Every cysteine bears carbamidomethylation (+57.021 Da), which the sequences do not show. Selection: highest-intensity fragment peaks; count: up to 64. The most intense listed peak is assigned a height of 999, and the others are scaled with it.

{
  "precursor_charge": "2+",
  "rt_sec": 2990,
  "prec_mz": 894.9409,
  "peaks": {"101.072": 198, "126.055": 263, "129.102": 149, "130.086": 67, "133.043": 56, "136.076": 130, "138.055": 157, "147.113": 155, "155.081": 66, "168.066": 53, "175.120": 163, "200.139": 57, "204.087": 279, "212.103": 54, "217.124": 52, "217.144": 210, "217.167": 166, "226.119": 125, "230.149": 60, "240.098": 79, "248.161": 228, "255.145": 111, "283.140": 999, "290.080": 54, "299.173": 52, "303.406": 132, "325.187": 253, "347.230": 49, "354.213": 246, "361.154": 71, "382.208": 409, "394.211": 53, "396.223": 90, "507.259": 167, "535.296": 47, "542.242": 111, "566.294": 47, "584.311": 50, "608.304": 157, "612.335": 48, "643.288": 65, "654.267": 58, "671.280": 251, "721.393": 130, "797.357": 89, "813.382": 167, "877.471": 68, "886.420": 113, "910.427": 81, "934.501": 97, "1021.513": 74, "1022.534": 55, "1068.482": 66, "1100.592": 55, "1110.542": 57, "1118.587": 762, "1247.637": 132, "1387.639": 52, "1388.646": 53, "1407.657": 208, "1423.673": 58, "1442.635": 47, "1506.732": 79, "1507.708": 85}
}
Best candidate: PGQVCEPSGGVLTCVTK
Match confidence: 99%
Alternative assignments: none found
Mass error: +7.1 ppm | Intensity explained: 62% | Bonds covered: 13 of 16 | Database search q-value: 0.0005 | Residues the ladder does not order: P1-G2, P7-S8, G10-V11
Interpreted peaks: imm Q = 101.072 | y1-H2O+ = 129.102 | y1-NH3+ = 130.086 | imm C(cam) = 133.043 | y1+ = 147.113 | b2+ = 155.081 | y2-H2O+ = 230.149 | y2+ = 248.161 | a3+ = 255.145 | b3+ = 283.140 | int CE = 290.080 | y3+ = 347.230 | a4+ = 354.213 | int TCV = 361.154 | b4+ = 382.208 | y4+ = 507.259 | b5+ = 542.242 | y5+ = 608.304 | a6+ = 643.288 | b6+ = 671.280 | y6+ = 721.393 | y8+ = 877.471 | prec-NH3++ = 886.420 | y9+ = 934.501 | b11+ = 1068.482 | y11-H2O+ = 1100.592 | y11+ = 1118.587 | y12+ = 1247.637 | y13+ = 1407.657 | b14+ = 1442.635 | y14+ = 1506.732

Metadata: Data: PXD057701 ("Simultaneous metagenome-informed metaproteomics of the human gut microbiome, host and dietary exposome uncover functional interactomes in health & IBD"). Species in the dataset: Homo sapiens and Mus musculus. Metagenome-informed metaproteomics of stool and mucosa was used to profile host, dietary and microbial proteins together in mice and humans under colonization, diet changes, antibiotic perturbation and inflammation. These runs are mouse stool samples taken at different days of an antibiotic (ampicillin) perturbation. enzyme=trypsin. Method used for fragmentation: HCD.